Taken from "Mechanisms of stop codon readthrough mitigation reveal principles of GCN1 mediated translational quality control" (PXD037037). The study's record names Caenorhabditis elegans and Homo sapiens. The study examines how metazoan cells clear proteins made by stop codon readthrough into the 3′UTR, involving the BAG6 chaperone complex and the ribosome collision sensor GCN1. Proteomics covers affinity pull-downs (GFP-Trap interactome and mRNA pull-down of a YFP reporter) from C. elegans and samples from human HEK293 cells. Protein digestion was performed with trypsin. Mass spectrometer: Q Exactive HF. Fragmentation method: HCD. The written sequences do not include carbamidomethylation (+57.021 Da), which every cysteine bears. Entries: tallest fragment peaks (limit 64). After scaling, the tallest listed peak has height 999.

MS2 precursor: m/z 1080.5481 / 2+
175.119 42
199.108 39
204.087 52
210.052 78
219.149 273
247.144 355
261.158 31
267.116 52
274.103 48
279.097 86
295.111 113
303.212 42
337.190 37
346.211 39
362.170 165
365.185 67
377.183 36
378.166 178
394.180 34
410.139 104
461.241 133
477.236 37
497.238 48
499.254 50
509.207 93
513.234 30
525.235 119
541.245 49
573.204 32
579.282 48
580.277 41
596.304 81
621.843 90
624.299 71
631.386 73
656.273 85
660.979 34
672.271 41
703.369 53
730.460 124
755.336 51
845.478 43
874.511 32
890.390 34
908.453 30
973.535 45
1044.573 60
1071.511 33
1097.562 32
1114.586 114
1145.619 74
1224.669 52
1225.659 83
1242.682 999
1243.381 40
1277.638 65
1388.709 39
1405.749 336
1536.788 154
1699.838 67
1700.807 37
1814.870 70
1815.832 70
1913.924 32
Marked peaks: 303.212 = y(2) +RK, 631.386 = y(5) +TNI, 730.460 = y(6) +V, 845.478 = y(7) +D, 973.535 = y(8) +Q, 1044.573 = y(9) +A, 1145.619 = y(10) +T, 1242.682 = y(11) +P, 621.843 = y(11)^2, 1405.749 = y(12) +Y, 703.369 = y(12)^2, 1536.788 = y(13) +M, 1699.838 = y(14) +Y, 1814.870 = y(15) +D, 1913.924 = y(16) +V, 247.144 = b(2) +VF, 346.211 = b(3) +V, 461.241 = b(4) +D, 624.299 = b(5) +Y, 755.336 = b(6) +M, 1224.669 = y(11)-H2O, 1225.659 = y(11)-NH3, 1388.709 = y(12)-NH3, 219.149 = a(2), 596.304 = a(5), 199.108 = int PT, 267.116 = int YM-CO, 279.097 = int DY, 295.111 = int YM, 362.170 = int FVD, 378.166 = int VDY, 410.139 = int DYM, 509.207 = int VDYM, 525.235 = int FVDY
Assignment: VFVDYMYPTAQDVTNIRK
ID confidence: 99%
Formula: C98H150N24O29S
Precursor error: +4.4 ppm
Intensity explained: 76%
From protein: Peptidase_M13_N domain-containing protein (nep-17, O45569)
Location: 1246-1263
Protein's organism: Caenorhabditis elegans
Precursor neutral mass: 2159.082 Da
Order not fixed by the main ion series: V1-F2, T14-I16, R17-K18